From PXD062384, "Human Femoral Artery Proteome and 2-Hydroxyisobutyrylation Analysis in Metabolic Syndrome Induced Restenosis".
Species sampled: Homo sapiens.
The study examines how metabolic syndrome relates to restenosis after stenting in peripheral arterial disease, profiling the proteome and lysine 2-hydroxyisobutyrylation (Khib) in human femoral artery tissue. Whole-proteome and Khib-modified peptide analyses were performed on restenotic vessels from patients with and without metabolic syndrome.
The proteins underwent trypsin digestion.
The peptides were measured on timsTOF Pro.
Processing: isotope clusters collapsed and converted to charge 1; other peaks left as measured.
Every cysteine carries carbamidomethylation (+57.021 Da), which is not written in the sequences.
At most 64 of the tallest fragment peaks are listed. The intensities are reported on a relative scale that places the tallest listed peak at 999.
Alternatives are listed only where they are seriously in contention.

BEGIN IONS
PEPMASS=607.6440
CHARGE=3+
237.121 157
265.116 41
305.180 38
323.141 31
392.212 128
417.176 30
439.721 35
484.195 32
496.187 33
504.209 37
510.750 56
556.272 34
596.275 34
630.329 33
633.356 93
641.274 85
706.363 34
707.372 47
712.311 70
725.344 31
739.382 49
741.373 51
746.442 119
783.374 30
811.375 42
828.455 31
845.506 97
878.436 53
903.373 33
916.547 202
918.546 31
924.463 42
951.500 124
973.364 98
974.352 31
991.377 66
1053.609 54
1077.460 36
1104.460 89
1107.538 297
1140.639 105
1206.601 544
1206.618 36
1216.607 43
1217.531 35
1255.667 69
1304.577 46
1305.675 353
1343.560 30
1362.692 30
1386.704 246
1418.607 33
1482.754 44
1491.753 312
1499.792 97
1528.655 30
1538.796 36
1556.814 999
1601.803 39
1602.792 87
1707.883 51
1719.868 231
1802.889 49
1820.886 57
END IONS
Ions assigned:
| m/z | ion |
|---|---|
| 305.18 | y3 +SAK |
| 392.21 | y4 +S |
| 633.36 | y6 +QI |
| 746.44 | y7 +L |
| 845.51 | y8 +V |
| 916.55 | y9 +A |
| 1053.61 | y10 +H |
| 1140.64 | y11 +S |
| 1255.67 | y12 +D |
| 1386.70 | y13 +M |
| 1499.79 | y14 +L |
| 1556.81 | y15 +G |
| 1719.87 | y16 +Y |
| 265.12 | b2 +TY |
| 1482.75 | y14-NH3 |
| 1538.80 | y15-H2O |
| 706.36 | b13-H2O++ |
| 237.12 | a2 |
Leading candidate: TYGLMDSHAVLQISSAK
Confidence: near certain, 99%
Not ruled out: none
Chemical formula: C79H129N21O26S | Monoisotopic mass: 1819.9138 Da | Neutral mass: 1819.910 Da | Order taken from the database: Q12-I13, S15-K17